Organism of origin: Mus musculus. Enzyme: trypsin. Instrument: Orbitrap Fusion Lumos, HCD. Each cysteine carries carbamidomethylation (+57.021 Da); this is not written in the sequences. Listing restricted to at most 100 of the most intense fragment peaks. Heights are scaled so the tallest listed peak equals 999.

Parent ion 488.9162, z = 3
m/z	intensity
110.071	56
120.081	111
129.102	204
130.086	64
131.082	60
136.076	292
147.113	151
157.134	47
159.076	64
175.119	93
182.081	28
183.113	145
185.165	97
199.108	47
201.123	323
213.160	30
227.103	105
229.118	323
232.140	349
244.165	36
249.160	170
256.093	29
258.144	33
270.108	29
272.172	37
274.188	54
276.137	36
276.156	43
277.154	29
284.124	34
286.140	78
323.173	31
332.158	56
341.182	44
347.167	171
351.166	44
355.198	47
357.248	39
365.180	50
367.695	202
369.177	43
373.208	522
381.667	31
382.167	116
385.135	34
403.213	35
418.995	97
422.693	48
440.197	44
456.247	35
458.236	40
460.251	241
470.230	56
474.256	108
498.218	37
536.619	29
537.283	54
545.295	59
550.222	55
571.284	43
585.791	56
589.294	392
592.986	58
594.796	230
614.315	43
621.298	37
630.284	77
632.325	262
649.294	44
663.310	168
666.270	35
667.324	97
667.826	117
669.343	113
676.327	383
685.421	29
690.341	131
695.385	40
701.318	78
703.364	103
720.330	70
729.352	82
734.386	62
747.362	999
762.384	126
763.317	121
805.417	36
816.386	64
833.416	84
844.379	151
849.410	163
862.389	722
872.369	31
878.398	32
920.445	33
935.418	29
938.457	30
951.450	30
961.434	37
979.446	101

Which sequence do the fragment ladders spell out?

The precursor's neutral mass is 1463.727 Da, given m/z 488.9162 and charge 3+.

y ions: C-terminus first, starting mass water plus a proton (19.018):
y1 147.113: +128.095 = K
y2 276.156: +129.043 = E
y3 373.208: +97.052 = P
y4 474.256: +101.048 = T
y5 545.295: +71.039 = A
y6 632.325: +87.030 = S
y7 703.364: +71.039 = A
MH+ - last y ion: 761.37 = a gap, not read here

Reading from the N-terminal end, the b series starts at a proton (1.007):
b2 277.154: +276.147 = possibly L/I + Y (order not shown)
b 663.310: +386.156 = a gap, not read here
b 762.384: +99.074 = V
b 833.416: +71.032 = A
b 920.445: +87.029 = S

These singly charged ions give only part of the sequence: <276.147><386.156>VASATPEK.

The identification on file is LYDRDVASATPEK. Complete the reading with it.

276.147 = LY (calculated 276.147)
386.156 = DRD (calculated 386.155)
Total: 1463.726 Da calculated, 1463.727 Da from the precursor.

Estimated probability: 0.99
Assignments: 129.10 (y1-H2O), 130.09 (y1-NH3), 136.08 (imm Y), 147.11 (y1), 229.12 (y4-NH3++), 249.16 (a2), 258.14 (y2-H2O), 276.16 (y2), 277.15 (b2), 286.14 (int(DVA)), 332.16 (b5++), 355.20 (y3-H2O), 373.21 (y3), 456.25 (y4-H2O), 474.26 (y4), 537.28 (y10++), 545.30 (y5), 550.22 (int(YDRD)), 585.79 (y11-H2O++), 594.80 (y11++), 614.32 (y6-H2O), 632.33 (y6), 663.31 (b5), 667.32 (y12-H2O++), 667.83 (y12-H2O++ M+1), 676.33 (y12++), 703.36 (y7), 734.39 (a6), 762.38 (b6), 805.42 (a7), 816.39 (b7-NH3), 833.42 (b7), 920.45 (b8)